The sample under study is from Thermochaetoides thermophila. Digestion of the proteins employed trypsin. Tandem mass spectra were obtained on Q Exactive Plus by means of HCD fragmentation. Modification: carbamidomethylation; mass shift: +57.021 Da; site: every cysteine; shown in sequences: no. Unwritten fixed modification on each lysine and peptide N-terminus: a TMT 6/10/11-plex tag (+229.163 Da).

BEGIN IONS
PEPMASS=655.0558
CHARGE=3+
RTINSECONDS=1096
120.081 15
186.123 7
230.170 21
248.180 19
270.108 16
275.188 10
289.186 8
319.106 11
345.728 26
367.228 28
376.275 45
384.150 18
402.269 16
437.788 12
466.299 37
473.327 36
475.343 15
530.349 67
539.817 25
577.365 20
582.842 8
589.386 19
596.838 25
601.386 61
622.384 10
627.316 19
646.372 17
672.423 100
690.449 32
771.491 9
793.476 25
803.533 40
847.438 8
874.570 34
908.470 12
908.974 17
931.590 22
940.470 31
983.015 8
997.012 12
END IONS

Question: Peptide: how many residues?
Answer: Length: 15 residues.

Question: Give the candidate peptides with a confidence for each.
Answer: HPILLAGM(ox)NVAAGPK (99%)

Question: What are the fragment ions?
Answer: 376.28 y1, 473.33 y2, 530.35 y3, 601.39 y4, 672.42 y5, 771.49 y6, 367.23 b1, 577.37 b3, 289.19 b3^2+, 690.45 b4, 345.73 b4^2+, 803.53 b5, 402.27 b5^2+, 874.57 b6, 437.79 b6^2+, 931.59 b7, 466.30 b7^2+, 539.82 b8^2+, 596.84 b9^2+, 646.37 b10^2+, 319.11 int(GM(ox)N), 230.17 whole tag

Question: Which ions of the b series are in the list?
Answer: b1, b3, b4, b5, b6, b7, b8, b9 and b10.